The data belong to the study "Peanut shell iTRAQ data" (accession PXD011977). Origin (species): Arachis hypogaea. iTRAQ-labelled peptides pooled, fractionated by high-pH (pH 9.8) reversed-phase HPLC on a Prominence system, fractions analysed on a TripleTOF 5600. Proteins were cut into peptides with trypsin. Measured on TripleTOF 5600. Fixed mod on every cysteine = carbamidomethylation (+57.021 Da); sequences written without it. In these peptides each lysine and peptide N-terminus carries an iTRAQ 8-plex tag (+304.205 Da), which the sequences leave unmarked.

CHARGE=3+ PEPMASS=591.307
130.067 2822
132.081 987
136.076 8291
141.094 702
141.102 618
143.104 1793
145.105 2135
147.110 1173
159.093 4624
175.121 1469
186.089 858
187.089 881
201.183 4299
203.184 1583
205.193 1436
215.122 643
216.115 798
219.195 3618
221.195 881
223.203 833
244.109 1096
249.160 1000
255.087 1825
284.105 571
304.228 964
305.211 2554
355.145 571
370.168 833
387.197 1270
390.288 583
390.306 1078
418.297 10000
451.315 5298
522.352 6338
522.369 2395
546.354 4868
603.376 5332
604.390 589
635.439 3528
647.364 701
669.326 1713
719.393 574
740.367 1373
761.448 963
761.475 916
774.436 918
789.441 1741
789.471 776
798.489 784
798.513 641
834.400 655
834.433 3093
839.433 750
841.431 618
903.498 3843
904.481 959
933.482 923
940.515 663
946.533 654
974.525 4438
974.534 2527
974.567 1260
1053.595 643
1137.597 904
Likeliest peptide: LWDDVVAGPQPDR (99%)
PTMs: only the fixed ones
Formula: C72[13C]7H122N21[15N]O24
Calculated monoisotopic mass: 1770.9208 Da
Share of listed intensity explained: 25%
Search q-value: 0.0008
Neutral mass: 1770.899 Da
Order taken from the database: G8-Q10, P11-D12
Identified fragments: y1 at 175.121, y3 at 387.197, y6 at 669.326, y7 at 740.367, y8 at 839.433, b1 at 418.297, b2 at 604.390, b3 at 719.393, b4 at 834.433, b5 at 933.482, y3-17 at 370.168, a1 at 390.306, immonium W at 159.093, tag ion at 305.211